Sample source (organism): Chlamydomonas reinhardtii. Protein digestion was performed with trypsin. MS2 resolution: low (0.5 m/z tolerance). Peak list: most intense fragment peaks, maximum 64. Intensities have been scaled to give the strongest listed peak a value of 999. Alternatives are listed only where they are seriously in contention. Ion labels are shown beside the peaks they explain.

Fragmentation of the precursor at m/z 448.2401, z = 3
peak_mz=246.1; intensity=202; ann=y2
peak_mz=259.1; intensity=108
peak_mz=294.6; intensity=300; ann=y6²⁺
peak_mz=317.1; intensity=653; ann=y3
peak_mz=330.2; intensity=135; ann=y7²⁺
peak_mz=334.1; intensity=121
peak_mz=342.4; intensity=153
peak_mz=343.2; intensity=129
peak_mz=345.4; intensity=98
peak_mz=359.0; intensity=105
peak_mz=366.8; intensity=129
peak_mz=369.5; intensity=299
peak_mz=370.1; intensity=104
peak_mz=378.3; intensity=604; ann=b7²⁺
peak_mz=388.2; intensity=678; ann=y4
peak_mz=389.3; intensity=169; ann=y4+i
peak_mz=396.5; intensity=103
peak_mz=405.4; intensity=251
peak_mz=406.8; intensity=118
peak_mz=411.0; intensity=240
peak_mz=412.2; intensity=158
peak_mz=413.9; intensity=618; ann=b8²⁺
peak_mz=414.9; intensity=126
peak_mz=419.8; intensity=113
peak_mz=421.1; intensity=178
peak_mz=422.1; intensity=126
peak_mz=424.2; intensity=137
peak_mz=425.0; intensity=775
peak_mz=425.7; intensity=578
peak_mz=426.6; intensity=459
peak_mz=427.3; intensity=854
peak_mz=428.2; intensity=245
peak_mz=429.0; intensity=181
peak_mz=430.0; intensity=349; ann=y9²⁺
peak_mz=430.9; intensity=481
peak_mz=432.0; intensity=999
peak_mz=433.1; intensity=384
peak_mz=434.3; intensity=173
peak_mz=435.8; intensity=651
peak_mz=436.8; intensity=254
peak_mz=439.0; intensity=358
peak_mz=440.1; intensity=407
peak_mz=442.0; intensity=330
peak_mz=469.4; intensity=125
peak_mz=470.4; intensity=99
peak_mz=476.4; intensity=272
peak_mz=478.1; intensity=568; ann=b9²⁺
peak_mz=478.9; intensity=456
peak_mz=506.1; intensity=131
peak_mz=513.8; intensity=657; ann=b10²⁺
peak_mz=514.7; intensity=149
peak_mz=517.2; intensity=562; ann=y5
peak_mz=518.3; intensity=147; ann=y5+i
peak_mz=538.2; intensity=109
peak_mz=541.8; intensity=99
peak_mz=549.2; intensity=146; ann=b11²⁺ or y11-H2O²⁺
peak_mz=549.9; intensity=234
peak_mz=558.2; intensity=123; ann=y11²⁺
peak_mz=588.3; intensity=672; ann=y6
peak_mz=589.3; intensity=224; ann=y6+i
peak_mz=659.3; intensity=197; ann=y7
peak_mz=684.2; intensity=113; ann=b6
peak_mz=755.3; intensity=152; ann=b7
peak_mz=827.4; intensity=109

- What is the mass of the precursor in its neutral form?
  Mass (neutral) 1341.698 Da, computed as (m/z − 1.00728) × 3.

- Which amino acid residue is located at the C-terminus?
  Arginine, symbol R.

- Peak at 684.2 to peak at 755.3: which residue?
  Subtraction gives 71.1, which matches the residue mass of alanine (A) (71.0).

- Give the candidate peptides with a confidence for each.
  {"VKEQQAAAEAAAR": 0.99}